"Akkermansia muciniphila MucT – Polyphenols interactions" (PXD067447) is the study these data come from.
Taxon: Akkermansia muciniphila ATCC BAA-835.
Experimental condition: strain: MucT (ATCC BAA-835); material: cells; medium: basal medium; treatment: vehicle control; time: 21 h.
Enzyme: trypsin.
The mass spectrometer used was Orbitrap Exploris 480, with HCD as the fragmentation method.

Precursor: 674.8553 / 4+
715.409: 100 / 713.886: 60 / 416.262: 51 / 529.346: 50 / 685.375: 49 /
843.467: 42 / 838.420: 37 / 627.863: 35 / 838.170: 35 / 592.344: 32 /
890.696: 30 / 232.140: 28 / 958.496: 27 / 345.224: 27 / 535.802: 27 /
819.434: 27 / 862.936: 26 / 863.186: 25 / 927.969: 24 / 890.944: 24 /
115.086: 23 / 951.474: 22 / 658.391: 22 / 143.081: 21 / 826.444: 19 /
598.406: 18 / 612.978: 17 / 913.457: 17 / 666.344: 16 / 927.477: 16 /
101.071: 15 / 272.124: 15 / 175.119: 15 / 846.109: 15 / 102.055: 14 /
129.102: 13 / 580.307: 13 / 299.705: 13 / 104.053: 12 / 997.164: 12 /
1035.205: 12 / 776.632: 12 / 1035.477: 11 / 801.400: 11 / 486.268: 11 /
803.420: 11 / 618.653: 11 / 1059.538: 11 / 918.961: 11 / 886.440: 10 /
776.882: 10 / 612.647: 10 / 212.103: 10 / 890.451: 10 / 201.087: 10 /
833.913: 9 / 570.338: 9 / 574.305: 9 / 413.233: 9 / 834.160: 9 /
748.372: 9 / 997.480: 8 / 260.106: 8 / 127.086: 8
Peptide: RGDKIKTGDVLADGPNTDQGELALGR (prob. 0.99)
PTMs: none
Calculated mass: 2695.3889 Da
Mass error: +1.2 ppm
Cleavages seen: 17 of 25
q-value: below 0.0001
Protein match: DNA-directed RNA polymerase subunit beta (rpoB, B2UQY2)
Position in protein: 721-746
Organism: Akkermansia muciniphila
Observed mass: 2695.392 Da
Order not shown by the fragments: R1-I5, K6-D9, P15-N16
Annotation: 175.119 = y1, 232.140 = y2, 345.224 = y3, 416.262 = y4, 529.346 = y5, 658.391 = y6, 715.409 = y7, 843.467 = y8, 958.496 = y9, 1059.538 = y10, 570.338 = b5, 486.268 = b9++, 535.802 = b10++, 592.344 = b11++, 627.863 = b12++, 685.375 = b13++, 713.886 = b14++, 819.434 = b16++, 580.307 = b17+++, 927.477 = b18++, 618.653 = b18+++, 826.444 = y8-NH3, 413.233 = y8-H2O++, 918.961 = b18-NH3++, 212.103 = PN internal, 272.124 = GDV internal, 101.071 = Q immonium, 102.055 = E immonium